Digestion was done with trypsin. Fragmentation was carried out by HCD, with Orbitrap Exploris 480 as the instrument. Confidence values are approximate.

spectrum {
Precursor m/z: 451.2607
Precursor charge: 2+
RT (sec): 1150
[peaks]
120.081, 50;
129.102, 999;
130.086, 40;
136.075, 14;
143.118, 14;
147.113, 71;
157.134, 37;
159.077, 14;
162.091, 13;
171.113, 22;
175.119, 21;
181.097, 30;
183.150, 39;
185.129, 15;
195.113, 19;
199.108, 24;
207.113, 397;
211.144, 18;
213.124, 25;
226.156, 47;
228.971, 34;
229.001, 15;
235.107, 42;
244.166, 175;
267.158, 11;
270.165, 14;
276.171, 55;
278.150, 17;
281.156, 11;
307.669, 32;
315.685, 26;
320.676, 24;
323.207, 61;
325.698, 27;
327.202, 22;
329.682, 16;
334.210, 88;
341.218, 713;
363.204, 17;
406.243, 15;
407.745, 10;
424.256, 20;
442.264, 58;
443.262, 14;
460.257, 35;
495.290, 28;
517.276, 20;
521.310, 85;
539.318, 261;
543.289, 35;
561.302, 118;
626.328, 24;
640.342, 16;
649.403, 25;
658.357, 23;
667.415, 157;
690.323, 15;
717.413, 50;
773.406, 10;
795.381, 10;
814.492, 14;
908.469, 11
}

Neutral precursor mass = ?
900.507 Da; that is (m/z − 1.00728) times 2.

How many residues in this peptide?
8 residues long.

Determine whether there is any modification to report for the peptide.
No, nothing to report.

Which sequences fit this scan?
#1 SFKPTPPK [99%]

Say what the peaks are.
y1 +K (147.113) | y2 +P (244.166) | y3 +P (341.218) | y4 +T (442.264) | y5 +P (539.318) | y5^2 (270.165) | y6 +K (667.415) | y6^2 (334.210) | y7 +F (814.492) | y7^2 (407.745) | b2 +SF (235.107) | b3 +K (363.204) | b4 +P (460.257) | b5 +T (561.302) | b5^2 (281.156) | b6 +P (658.357) | b6^2 (329.682) | y1-18 (129.102) | y1-17 (130.086) | y2-18 (226.156) | y3-18 (323.207) | y4-18 (424.256) | y4-17^2 (213.124) | y5-18 (521.310) | y6-18 (649.403) | y6-17^2 (325.698) | b5-18 (543.289) | b6-18 (640.342) | b6-18^2 (320.676) | a2 (207.113) | int. PT-28 (171.113) | int. PT-18 (181.097) | int. PP (195.113) | int. PT (199.108) | int. FK (276.171) | int. KPT (327.202) | imm(F) (120.081)

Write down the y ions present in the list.
y1, y2, y3, y4, y5, y6 and y7.